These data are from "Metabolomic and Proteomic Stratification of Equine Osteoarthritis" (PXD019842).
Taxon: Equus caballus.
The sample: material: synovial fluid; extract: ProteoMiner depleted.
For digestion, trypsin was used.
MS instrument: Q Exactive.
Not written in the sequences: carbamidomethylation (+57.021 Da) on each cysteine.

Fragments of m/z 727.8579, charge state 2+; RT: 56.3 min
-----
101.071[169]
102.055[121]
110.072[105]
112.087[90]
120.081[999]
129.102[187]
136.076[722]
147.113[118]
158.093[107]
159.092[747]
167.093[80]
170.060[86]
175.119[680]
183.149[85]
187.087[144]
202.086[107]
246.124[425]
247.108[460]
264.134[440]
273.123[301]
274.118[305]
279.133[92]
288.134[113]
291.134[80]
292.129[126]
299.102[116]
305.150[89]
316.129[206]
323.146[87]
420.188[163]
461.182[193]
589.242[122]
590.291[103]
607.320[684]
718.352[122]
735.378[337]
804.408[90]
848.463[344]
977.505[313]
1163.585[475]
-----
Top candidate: QYWEIQPSTFR
Confidence: 0.99
Other contenders: none found
Modifications: none
Calculated monoisotopic mass: 1453.6990 Da
Error: +1.5 ppm
Explained intensity: 73%
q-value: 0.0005
From protein: Decorin (DCN, O46542)
Protein's organism: Equus caballus
Specificity: one end was not made by the enzyme
Order not fixed by the main ion series: Q1-Y2, P7-F10
Fragment ions: 101.07 a(1); 102.06 imm E; 112.09 imm R-NH3; 120.08 imm F; 136.08 imm Y; 158.09 y(1)-NH3; 159.09 imm W; 175.12 y(1); 264.13 a(2); 274.12 b(2)-H2O; 288.13 int. WE-CO; 292.13 b(2); 316.13 int. WE; 461.18 b(3)-NH3; 589.24 b(4)-H2O; 590.29 y(5)-NH3; 607.32 y(5); 718.35 y(6)-NH3; 735.38 y(6); 848.46 y(7); 977.51 y(8); 1163.59 y(9)